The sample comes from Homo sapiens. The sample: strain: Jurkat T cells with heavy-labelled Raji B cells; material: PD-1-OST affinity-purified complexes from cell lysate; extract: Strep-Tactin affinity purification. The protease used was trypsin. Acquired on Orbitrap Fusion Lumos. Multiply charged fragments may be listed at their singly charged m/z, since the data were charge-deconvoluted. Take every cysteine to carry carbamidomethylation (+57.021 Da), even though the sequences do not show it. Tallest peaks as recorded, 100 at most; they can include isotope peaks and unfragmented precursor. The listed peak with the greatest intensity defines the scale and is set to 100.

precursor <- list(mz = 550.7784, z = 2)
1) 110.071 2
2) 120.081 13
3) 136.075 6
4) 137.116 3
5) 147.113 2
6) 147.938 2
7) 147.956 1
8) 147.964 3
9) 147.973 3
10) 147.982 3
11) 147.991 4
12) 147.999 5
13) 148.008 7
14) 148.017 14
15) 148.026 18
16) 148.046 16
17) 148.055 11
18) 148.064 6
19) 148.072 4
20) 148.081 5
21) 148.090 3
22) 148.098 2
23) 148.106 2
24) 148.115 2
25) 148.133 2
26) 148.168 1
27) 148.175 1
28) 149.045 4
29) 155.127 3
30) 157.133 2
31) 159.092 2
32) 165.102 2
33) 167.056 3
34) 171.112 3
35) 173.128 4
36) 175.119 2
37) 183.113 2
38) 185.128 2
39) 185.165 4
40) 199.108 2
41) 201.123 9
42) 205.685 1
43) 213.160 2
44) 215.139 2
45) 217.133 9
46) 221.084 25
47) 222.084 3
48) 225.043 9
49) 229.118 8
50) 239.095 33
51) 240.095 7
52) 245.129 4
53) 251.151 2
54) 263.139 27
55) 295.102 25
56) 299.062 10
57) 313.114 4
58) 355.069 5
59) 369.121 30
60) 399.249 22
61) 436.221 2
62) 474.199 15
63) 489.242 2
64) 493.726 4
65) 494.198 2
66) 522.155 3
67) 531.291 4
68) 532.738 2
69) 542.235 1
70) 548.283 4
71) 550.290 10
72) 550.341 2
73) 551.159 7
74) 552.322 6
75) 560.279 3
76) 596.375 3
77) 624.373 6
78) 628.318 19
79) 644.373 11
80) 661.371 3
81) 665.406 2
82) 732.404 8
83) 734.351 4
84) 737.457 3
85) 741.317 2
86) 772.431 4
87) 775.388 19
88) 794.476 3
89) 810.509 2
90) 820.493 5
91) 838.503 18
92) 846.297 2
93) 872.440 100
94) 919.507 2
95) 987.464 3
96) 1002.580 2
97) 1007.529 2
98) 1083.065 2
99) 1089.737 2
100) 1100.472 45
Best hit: IDPFGGDPFK(+8.01) 99%
Calculated mass: 1099.5430 Da; Precursor error: -0.6 ppm; Explained intensity: 29%; Cleavages seen: 6 of 9; Organism: Homo sapiens; Observed mass: 1099.542 Da
Fragment annotation: 120.081 Imm-F, 137.116 y1-H2O+, 155.127 y1+, 201.123 a2+, 229.118 b2+, 399.249 y3+, 474.199 int(PFGGD), 628.318 y6+, 775.388 y7+, 872.440 y8+, 987.464 y9+